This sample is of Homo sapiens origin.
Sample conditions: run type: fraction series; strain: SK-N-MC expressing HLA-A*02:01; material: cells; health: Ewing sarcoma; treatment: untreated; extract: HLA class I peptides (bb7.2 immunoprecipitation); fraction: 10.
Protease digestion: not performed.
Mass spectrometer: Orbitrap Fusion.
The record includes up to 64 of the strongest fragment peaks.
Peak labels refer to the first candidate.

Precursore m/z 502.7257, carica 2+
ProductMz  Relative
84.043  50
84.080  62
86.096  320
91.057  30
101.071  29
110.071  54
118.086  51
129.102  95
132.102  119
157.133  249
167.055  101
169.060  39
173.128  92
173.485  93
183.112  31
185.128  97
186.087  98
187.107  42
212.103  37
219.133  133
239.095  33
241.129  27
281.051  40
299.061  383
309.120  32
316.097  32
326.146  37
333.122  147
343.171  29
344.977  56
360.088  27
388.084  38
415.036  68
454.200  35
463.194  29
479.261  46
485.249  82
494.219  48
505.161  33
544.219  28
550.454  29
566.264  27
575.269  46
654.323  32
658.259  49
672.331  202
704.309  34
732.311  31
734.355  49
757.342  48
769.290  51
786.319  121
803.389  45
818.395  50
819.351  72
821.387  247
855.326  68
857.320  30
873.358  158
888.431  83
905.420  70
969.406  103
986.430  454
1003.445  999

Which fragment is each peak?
{"y(1)": 132.102, "y(2)": 219.133, "y(5)": 575.269, "y(6)": 672.331, "b(2)": 186.087, "b(3)": 333.122, "b(5)": 544.219, "b(6)": 658.259, "b(7)": 786.319, "b(8)": 873.358, "y(6)-H2O": 654.323, "b(2)-NH3": 169.060, "b(3)-NH3": 316.097, "b(7)-NH3": 769.290, "precursor-NH3^2+": 494.219, "PNN internal": 326.146, "PNNQ internal": 454.200, "imm Q-NH3": 84.043, "imm L/I": 86.096, "imm Q": 101.071}

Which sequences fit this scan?
- GQM[Oxidation]PNNQSI (confidence 0.99)

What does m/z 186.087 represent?
mz=186.087; ion=b(2); description=the first 2 residues (GQ), charge 1+

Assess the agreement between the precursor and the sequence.
By calculation the m/z is 502.7269, which means an error of -2.4 ppm.